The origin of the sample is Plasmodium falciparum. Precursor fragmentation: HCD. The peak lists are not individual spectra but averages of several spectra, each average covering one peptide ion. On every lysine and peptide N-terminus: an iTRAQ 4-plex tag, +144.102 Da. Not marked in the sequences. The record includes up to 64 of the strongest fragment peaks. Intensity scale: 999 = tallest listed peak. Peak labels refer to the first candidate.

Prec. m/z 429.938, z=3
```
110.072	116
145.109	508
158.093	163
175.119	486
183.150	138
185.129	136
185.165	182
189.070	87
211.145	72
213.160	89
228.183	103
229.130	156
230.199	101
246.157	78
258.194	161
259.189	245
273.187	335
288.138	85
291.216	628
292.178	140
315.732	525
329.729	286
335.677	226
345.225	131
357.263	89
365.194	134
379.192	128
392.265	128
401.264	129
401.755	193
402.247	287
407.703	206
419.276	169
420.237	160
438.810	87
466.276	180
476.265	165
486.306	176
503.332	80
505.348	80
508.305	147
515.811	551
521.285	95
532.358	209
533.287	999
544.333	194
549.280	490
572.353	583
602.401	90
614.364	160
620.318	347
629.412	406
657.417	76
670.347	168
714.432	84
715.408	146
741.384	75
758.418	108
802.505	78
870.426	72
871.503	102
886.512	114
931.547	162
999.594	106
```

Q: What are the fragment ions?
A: intact tag (145.11) | a1 (230.20) | b1 (258.19) | y1 (291.22) | b2 (357.26) | y5(2+) (401.76) | y6(2+) (466.28) | b3 (486.31) | y7(2+) (515.81) | y3-NH3 (544.33) | b4 (614.36) | y4-NH3 (657.42) | y5 (802.51) | y6 (931.55)

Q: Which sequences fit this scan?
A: IVEQINRK, probability 99%

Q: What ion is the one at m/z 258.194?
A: The signal at m/z 258.194 is annotated b1: the first residue (I), charge 1+.

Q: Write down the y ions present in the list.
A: y1, y5, y6 and y7.